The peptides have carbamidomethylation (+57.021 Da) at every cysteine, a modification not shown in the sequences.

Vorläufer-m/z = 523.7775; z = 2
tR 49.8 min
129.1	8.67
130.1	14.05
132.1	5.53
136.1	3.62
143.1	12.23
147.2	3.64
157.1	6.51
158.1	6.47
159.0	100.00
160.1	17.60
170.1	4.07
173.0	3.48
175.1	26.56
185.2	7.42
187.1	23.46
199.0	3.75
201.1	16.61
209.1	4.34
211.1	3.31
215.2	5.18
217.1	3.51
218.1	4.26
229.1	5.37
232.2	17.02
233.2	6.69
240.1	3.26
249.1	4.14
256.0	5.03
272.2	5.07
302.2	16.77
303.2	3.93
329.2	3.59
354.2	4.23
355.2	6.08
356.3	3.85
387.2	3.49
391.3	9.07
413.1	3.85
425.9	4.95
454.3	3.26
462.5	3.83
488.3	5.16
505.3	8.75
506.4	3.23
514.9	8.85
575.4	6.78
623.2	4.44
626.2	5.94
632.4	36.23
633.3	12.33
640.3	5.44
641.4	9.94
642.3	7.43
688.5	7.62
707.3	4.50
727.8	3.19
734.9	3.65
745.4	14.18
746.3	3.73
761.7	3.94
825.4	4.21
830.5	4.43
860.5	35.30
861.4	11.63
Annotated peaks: y1-H2O = 157.1, a2 = 159.0, y1 = 175.1, b2 = 187.1, b3 = 302.2, y3 = 391.3, b5-H2O = 454.3, precursor-H2O^2 = 514.9, y5 = 575.4, y6 = 632.4, y6 M+1 = 633.3, y7 = 745.4, y7 M+1 = 746.3, y8 = 860.5, y8 M+1 = 861.4
First choice: SVDLGAITDR
Assignment confidence: very strong, 99%
Modifications: none; Calculated mass: 1045.5404 Da; Mass error: +0.1 ppm

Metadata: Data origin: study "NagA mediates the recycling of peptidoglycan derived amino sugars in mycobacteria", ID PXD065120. This sample is of Mycolicibacterium smegmatis origin. Experimental condition: material: whole cells; medium: Middlebrook 7H9; time: mid-exponential phase (OD600 0.8); genotype: wild type. Peptides were produced with trypsin as the protease. MS instrument: Orbitrap Fusion. Fragment tolerance: 0.5 m/z.